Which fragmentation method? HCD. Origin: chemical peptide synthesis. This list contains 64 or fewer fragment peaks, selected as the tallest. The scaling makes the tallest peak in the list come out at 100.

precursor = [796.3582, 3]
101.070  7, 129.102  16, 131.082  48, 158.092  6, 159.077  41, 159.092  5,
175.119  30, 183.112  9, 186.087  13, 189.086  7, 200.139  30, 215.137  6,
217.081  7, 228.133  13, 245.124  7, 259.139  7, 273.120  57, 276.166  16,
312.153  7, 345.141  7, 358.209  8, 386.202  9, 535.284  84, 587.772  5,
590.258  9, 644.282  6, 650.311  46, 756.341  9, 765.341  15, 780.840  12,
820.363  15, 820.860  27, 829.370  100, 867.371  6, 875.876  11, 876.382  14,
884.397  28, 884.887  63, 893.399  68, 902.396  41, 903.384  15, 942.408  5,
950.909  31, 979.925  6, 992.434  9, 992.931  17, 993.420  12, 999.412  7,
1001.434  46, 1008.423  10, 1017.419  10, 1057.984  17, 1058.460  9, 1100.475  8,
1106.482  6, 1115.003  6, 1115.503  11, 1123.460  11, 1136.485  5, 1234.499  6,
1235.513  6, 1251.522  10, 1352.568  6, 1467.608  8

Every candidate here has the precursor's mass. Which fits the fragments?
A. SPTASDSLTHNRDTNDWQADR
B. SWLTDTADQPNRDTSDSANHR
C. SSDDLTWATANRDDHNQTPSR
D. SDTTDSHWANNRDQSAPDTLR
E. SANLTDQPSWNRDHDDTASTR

SANLTDQPSWNRDHDDTASTR, option E. Ion types: b and y; matched: 2 for A, 3 for B, 3 for C, 2 for D and 18 for E.

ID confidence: 0.99
Peak assignments: 101.07 imm. Q, 131.08 a2, 158.09 y1-NH3, 159.08 b2, 159.09 imm. W, 175.12 y1, 186.09 int AN, 189.09 int ST, 200.14 int NL-CO, 215.14 int LT, 217.08 int TD, 228.13 int NL, 245.12 a3, 259.14 y2-NH3, 273.12 b3, 276.17 y2, 345.14 int TDQ, 358.21 a4, 386.20 b4, 535.28 y5, 644.28 y11²⁺, 650.31 y6, 756.34 int PSWNRD, 765.34 y7, 780.84 y13²⁺, 820.36 y14-H2O²⁺, 820.86 y14-NH3²⁺, 829.37 y14²⁺, 884.40 y8-H2O, 884.89 y15-NH3²⁺, 893.40 y15²⁺, 902.40 y8, 942.41 y16-NH3²⁺, 950.91 y16²⁺, 992.43 y17-H2O²⁺, 992.93 y17-NH3²⁺, 999.41 y9-H2O, 1001.43 y17²⁺, 1017.42 y9, 1057.98 y18²⁺, 1106.48 y19-NH3²⁺, 1115.00 y19²⁺, 1115.50 y19²⁺ M+1